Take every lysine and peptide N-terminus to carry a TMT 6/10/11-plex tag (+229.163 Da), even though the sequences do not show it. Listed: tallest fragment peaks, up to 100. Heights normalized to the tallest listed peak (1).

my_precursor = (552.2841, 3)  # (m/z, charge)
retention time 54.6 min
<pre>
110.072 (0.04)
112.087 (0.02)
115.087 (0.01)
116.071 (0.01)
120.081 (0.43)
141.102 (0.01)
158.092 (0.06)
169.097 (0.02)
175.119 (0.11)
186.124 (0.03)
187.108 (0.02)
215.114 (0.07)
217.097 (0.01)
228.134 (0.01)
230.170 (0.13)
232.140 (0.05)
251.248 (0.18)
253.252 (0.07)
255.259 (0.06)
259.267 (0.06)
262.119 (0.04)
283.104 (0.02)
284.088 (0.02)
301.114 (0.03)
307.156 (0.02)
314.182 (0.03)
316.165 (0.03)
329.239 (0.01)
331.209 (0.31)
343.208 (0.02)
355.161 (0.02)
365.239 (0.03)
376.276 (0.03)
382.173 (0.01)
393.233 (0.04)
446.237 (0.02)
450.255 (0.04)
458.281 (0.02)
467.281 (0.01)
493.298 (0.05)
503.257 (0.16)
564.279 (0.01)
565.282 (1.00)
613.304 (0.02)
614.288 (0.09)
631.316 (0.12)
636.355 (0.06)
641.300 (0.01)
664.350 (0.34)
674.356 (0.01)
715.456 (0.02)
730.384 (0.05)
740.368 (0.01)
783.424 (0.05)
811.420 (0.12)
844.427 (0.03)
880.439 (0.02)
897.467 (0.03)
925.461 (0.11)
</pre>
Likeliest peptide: YGDVFNVQGDVGR
Posterior probability: 99%
Calculated mass: 1653.8314 Da
Precursor mass error: -0.5 ppm
Cleavages seen: 12 of 12
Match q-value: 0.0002
Organism: Pisum sativum
Measured neutral mass: 1653.830 Da
Residues the ladder does not order: none
Fragment ions:
- 112.087: Imm-R-NH3
- 120.081: Imm-F
- 158.092: y1-NH3
- 175.119: y1
- 215.114: y2-NH3
- 228.134: int. VQ
- 230.170: intact tag
- 232.140: y2
- 262.119: int. FN
- 301.114: int. QGD
- 307.156: y6-H2O 2+
- 314.182: y3-NH3
- 316.165: y6 2+
- 331.209: y3
- 365.239: a1
- 393.233: b1
- 446.237: y4
- 450.255: b2
- 503.257: y5
- 565.282: b3
- 613.304: y6-H2O
- 614.288: y6-NH3
- 631.316: y6
- 636.355: a4
- 664.350: b4
- 730.384: y7
- 783.424: a5
- 811.420: b5
- 844.427: y8
- 897.467: a6
- 925.461: b6

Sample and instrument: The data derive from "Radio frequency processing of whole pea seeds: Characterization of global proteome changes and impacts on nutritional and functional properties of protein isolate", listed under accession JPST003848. Taxon: Lathyrus oleraceus subsp. oleraceus. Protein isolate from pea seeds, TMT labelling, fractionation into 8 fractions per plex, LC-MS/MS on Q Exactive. Sample details: material: seed protein isolate. Protein digestion was performed with trypsin. MS instrument: Q Exactive.